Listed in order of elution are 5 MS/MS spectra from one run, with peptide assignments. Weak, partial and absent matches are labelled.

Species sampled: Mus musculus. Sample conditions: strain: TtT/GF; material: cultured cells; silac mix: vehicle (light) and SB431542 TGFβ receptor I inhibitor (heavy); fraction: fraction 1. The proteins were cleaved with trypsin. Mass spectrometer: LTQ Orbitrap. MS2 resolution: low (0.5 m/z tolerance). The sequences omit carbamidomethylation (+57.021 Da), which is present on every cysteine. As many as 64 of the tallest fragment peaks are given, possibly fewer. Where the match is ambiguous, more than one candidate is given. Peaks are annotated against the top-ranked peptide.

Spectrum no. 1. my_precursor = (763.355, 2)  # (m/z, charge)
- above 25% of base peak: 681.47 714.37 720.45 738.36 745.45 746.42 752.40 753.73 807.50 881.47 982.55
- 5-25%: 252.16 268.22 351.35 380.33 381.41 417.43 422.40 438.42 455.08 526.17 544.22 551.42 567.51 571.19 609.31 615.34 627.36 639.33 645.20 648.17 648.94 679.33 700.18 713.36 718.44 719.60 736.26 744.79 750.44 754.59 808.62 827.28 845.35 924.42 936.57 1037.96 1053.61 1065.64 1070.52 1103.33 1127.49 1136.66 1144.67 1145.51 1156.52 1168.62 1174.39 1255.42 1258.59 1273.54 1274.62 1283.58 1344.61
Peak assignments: 268.22 y2, 438.42 y4, 567.51 y5, 681.47 y6, 752.40 y7, 881.47 y8, 982.55 y9, 1053.61 y10, 1168.62 y11, 1283.58 y12, 544.22 b5, 645.20 b6, 845.35 b8, 1258.59 b12, 627.36 b6-H2O, 1070.52 b10-H2O, 1127.49 b11-H2O
Sequences that fit:
1. ELDDATEANEGLSR[Label:13C(6)] 0.99
Intensity explained: 30%; Backbone bonds with an ion: 10 of 13; Protein match: Myosin-10 (Myh10, Q61879); Position in protein: 1906-1919; Order taken from the database: E1-L2, G11-L12, S13-R14

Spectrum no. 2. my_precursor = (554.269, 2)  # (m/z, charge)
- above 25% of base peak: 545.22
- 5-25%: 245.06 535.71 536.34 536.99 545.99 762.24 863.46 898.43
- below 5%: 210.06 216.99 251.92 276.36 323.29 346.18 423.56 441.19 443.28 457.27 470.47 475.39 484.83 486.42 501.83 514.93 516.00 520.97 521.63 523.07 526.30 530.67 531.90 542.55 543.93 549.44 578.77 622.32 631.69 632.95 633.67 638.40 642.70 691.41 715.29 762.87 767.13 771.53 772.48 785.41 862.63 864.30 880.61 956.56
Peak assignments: 863.46 y7, 245.06 b2, 346.18 b3, 785.41 b6, 898.43 b7, 457.27 b4-H2O, 545.22 p-H2O^2, 864.30 y7 isotope
Sequences that fit:
1. DETEFYLGK[Label:13C(6)] 0.99
Intensity explained: 57%; Backbone bonds with an ion: 4 of 8; Protein match: Large ribosomal subunit protein eL33 (Rpl35a, O55142); Position in protein: 37-45; Order taken from the database: D1-E2, E4-Y6, G8-K9

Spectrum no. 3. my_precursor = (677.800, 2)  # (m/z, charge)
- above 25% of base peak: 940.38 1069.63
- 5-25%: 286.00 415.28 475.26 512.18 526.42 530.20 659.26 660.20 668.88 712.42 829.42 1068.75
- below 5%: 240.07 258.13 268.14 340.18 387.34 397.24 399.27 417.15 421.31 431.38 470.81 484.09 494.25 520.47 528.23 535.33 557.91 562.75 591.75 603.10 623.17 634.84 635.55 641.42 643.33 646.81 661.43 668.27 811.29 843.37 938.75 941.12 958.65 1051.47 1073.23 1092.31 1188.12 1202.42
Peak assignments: 526.42 y4, 712.42 y5, 940.38 y7, 470.81 y7^2, 1069.63 y8, 535.33 y8^2, 591.75 y9^2, 286.00 b3, 415.28 b4, 512.18 b5, 643.33 b6, 829.42 b7, 1051.47 y8-H2O, 268.14 b3-H2O, 494.25 b5-H2O, 811.29 b7-H2O, 258.13 a3, 668.88 p-H2O^2
Sequences that fit:
1. DGIEPMWEDEK[Label:13C(6)] 0.99
Intensity explained: 69%; Backbone bonds with an ion: 6 of 10; Protein match: Eukaryotic translation initiation factor 4E (Eif4e, P63073); Position in protein: 96-106; Order taken from the database: D1-G2, E8-K11

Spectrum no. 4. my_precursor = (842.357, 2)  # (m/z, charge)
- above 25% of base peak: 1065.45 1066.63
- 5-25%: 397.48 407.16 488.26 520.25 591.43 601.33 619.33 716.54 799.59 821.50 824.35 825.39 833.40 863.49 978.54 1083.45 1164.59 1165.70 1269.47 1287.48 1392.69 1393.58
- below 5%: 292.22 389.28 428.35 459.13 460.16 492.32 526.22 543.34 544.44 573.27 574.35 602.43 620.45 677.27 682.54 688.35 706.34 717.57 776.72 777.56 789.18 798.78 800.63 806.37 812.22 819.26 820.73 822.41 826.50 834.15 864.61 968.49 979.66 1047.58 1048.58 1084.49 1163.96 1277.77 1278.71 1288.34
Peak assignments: 544.44 y4, 716.54 y6, 863.49 y7, 978.54 y8, 1065.45 y9, 1164.59 y10, 1277.77 y11, 1392.69 y12, 407.16 b3, 520.25 b4, 619.33 b5, 706.34 b6, 821.50 b7, 968.49 b8, 1083.45 b9, 1287.48 b11, 1047.58 y9-H2O, 389.28 b3-H2O, 688.35 b6-H2O, 1269.47 b11-H2O, 492.32 a4, 591.43 a5, 601.33 y5 or b5-H2O, 833.40 p-H2O^2, 620.45 b5 isotope, 717.57 y6 isotope, 822.41 b7 isotope, 864.61 y7 isotope, 979.66 y8 isotope, 1066.63 y9 isotope, 1084.49 b9 isotope, 1165.70 y10 isotope, 1278.71 y11 isotope, 1288.34 b11 isotope, 1393.58 y12 isotope
Sequences that fit:
1. MCDLVSDFDGFSER[Label:13C(6)] 0.99
Intensity explained: 77%; Backbone bonds with an ion: 10 of 13; Protein match: Adenylosuccinate synthetase isozyme 2 (Adss2, P46664); Position in protein: 181-194; Order taken from the database: M1-C2, S12-R14

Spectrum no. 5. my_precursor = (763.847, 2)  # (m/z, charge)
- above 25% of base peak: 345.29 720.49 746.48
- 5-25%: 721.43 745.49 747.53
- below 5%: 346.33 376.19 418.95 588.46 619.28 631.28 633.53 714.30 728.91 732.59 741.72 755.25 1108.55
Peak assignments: 588.46 y4, 732.59 y6
Sequences that fit:
1. DESSDNFGSFFLR[Label:13C(6)] 0.75